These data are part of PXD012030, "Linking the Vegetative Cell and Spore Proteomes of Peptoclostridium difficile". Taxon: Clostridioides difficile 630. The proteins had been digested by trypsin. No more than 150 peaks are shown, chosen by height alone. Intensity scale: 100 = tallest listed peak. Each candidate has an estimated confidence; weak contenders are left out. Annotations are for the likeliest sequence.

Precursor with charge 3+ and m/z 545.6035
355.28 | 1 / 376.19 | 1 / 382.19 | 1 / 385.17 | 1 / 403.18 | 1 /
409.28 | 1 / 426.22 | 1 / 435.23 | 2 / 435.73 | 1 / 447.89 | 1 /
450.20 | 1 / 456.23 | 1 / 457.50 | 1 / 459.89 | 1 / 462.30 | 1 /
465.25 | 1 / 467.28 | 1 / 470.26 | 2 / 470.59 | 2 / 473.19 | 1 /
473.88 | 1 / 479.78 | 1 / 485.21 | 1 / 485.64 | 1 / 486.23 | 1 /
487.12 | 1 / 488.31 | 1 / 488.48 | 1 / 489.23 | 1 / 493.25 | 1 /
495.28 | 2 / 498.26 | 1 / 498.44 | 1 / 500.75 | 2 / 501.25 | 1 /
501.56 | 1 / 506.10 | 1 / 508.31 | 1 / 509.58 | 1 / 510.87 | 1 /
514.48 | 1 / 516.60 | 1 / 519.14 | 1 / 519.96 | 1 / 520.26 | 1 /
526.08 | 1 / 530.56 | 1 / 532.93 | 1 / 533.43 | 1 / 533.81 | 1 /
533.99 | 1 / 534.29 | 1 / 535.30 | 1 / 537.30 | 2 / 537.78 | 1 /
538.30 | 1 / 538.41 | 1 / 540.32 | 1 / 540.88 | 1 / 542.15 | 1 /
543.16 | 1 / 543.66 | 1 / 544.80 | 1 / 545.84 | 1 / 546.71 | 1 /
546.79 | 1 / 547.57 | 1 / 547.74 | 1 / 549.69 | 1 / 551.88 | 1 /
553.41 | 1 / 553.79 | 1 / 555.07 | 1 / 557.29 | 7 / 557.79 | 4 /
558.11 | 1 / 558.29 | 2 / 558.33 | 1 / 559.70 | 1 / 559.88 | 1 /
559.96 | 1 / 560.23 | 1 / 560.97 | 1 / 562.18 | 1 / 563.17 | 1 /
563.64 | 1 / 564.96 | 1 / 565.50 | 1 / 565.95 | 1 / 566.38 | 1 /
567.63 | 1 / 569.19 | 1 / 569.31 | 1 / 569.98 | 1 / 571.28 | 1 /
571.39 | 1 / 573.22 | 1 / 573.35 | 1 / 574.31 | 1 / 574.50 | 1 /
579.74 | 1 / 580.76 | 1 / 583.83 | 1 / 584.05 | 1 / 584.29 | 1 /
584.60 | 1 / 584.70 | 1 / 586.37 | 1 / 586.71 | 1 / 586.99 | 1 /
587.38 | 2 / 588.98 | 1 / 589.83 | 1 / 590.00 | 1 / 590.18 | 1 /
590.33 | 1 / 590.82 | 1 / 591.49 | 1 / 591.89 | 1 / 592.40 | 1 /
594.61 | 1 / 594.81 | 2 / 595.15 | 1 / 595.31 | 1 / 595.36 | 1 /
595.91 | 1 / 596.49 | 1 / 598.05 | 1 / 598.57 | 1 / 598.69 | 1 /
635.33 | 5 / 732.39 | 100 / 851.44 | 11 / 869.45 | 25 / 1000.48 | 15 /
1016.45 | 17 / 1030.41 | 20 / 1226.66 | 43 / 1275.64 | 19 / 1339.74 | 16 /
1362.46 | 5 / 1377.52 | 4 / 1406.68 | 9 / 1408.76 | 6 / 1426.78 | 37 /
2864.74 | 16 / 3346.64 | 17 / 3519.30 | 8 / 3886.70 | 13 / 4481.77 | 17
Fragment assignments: 488.31: y4, 587.38: y5 +V, 479.78: y8++ +NKE, 537.30: y9++ +D, 594.81: y10++ +D, 1275.64: y11 +S, 1406.68: y12 +M, 1030.41: b9-H2O, 595.31: y10++ M+1
Possible peptides: {"EVMSDDNKEVLDIK": "90%"}
PTMs: none; Calculated mass: 1633.7869 Da; Mass error: +1.1 ppm; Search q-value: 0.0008; Neutral mass: 1633.789 Da; Stretches of unproven order: E1-V2, N7-E9, L11-K14